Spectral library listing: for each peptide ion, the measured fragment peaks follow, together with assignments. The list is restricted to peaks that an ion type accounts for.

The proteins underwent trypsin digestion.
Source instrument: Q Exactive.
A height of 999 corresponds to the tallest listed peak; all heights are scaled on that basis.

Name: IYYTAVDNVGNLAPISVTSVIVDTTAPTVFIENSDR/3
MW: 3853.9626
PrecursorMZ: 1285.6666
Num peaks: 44
136.076 76 imm. Y
159.114 34 int SV-CO
175.120 163 y1
183.150 101 int PI-CO
187.109 45 int SV
211.145 65 int PI
249.161 61 a2
270.146 61 int TAP
277.156 89 b2
280.167 217 int PIS-H2O
288.156 36 int SVT
298.177 120 int PIS
377.182 25 y3
397.247 25 int PISV
440.220 33 b3
445.248 34 int PTVF
491.222 108 y4
498.294 59 int PISVT
585.323 25 int PISVTS
594.296 40 b5-H2O
612.304 39 b5
620.269 63 y5
711.375 60 b6
733.348 50 y6
826.397 27 b7
880.420 169 y7
940.442 44 b8
979.486 27 y8
1039.512 105 b9
1159.570 49 y10-H2O
1177.592 999 y10
1210.577 48 b11
1248.624 408 y11
1306.637 33 b12-NH3
1323.660 91 b12
1349.676 218 y12
1377.672 73 b13-NH3
1394.702 125 b13
1450.728 178 y13
1565.748 215 y14
1646.814 26 y15-H2O
1664.823 66 y15
1665.815 98 y15 M+1
1777.907 74 y16
Estimated probability: 99%

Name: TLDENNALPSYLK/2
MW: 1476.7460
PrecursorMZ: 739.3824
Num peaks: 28
102.055 23 imm. E
129.102 144 y1-H2O
130.086 116 y1-NH3
136.076 309 imm. Y
147.113 141 y1
185.092 78 int PS
187.144 999 a2
197.129 35 b2-H2O
201.125 24 int LD-CO
215.139 202 b2
217.082 89 int DE-CO
229.094 34 int NN
229.118 33 int LD
245.077 54 int DE
251.102 25 int SY
260.198 103 y2
300.129 46 int NNA
330.170 41 b3
348.156 194 int PSY
359.118 32 int DEN
423.259 33 y3
461.238 109 int LPSY
510.290 23 y4
589.333 43 y5-H2O
607.346 881 y5
720.434 69 y6
791.471 32 y7
1263.615 104 y11
Estimated probability: 99%